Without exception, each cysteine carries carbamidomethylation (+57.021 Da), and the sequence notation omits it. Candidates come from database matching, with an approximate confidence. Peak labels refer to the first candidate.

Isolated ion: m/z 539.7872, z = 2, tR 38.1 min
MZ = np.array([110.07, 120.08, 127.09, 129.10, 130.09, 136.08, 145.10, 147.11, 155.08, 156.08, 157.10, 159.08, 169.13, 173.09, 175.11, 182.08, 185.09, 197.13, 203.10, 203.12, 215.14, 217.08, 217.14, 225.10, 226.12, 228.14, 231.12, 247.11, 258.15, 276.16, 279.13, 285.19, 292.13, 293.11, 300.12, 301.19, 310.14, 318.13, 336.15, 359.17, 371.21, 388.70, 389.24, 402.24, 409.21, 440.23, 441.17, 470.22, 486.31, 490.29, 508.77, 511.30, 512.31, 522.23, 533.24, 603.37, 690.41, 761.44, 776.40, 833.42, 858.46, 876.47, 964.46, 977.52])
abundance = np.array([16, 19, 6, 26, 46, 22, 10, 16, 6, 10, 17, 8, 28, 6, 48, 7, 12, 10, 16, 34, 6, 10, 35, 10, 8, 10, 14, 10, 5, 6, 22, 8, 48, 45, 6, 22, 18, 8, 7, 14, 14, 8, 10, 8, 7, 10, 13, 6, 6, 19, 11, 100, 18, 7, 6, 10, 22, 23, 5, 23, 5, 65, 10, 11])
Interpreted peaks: 129.10 -> y1-H2O+, 130.09 -> y1-NH3+, 147.11 -> y1+, 175.11 -> a2+, 185.09 -> b2-H2O+, 203.10 -> b2+, 258.15 -> y2-H2O+, 276.16 -> y2+, 300.12 -> b3-H2O+, 318.13 -> b3+, 389.24 -> y3+, 490.29 -> y4+, 603.37 -> y5+, 690.41 -> y6+, 761.44 -> y7+, 858.46 -> y8-H2O+, 876.47 -> y8+, 977.52 -> y9+
Proposed peptide: TTDASLTLEK
Match confidence: very strong, 99%
PTMs: none; Elemental formula: C45H79N11O19; Matched intensity: 32%; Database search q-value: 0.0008; Neutral mass: 1077.560 Da

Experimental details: Sample species: Danio rerio. Zebrafish carrying CRISPR knockout alleles of naa80, the actin N-terminal acetyltransferase, were used to test whether Naa80 acetylates actins in vivo. Skeletal muscle, heart and gut from wild-type, heterozygous and homozygous (two allele) adult fish were analysed by shotgun proteomics to read actin N-terminal acetylation status. Sample details: material: gut; genotype: wild type. The proteins underwent trypsin digestion. Spectra from Orbitrap Exploris 480, fragmentation method HCD.